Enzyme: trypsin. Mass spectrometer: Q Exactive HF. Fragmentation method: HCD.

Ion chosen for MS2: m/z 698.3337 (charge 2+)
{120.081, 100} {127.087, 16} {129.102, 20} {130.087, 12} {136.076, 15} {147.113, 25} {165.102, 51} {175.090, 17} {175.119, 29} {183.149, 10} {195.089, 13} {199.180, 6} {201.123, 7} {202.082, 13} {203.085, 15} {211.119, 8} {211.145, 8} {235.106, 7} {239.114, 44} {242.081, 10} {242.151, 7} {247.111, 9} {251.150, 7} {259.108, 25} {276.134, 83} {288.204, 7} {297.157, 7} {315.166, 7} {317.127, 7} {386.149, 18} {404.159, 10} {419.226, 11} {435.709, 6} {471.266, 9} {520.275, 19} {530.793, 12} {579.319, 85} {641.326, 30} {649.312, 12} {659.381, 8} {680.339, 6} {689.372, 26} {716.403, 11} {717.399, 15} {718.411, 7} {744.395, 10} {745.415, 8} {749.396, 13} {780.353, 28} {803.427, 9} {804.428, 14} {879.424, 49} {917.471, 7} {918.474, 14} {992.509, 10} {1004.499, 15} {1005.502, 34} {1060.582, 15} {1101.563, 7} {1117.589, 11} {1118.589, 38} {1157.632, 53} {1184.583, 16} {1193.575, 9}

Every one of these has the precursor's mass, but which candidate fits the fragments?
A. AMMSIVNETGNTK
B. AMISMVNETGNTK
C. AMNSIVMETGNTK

C
b and y ions matched in the spectrum: 6 for A, 6 for B and 11 for C.

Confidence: confident
Fragment ions: 147.113: y1 | 419.226: y4 | 520.275: y5 | 649.312: y6 | 780.353: y7 | 879.424: y8 | 992.509: y9 | 1193.575: y11 | 203.085: b2 | 317.127: b3 | 404.159: b4 | 129.102: y1-H2O | 130.087: y1-NH3 | 386.149: b4-H2O | 175.090: a2